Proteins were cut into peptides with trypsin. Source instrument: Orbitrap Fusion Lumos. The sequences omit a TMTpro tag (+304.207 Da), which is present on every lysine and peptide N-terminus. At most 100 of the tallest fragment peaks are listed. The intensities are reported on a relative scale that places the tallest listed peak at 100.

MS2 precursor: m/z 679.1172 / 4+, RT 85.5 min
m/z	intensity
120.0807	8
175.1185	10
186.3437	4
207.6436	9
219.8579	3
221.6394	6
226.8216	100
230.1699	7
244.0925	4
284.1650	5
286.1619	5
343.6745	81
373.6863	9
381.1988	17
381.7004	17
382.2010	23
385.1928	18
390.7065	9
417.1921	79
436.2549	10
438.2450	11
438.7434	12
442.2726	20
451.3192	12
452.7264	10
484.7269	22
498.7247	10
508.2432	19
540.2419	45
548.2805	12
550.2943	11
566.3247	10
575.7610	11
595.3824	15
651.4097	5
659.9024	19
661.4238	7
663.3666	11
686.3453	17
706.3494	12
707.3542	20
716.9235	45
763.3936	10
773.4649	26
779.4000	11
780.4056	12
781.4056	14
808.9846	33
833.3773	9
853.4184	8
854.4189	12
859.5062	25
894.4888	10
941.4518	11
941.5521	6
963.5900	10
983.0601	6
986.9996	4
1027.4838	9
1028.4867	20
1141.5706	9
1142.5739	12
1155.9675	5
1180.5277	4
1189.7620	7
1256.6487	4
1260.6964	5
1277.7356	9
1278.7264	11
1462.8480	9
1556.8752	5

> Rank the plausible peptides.
HEDM[+15.9949]YTAINELINKLER (prob. 99%)

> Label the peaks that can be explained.
y1	175.12
b1(2+)	221.64
internal NE	244.09
b2(2+)	286.16
b3(2+)	343.67
b4(2+)	417.19
b1	442.27
b5(2+)	498.72
b6-H2O(2+)	540.24
b7-H2O(2+)	575.76
y7(2+)	595.38
y8(2+)	659.90
b3	686.35
y9(2+)	716.92
y10(2+)	773.46
y11(2+)	808.98
b4	833.38
y12(2+)	859.51
y5	963.59
y7	1189.76
Probably mixed in: MNQTLLSSFGTPFER (3+), giving y4 548.28, b2 550.29, y6 706.35, b4 779.40, y7 853.42, y9 1027.48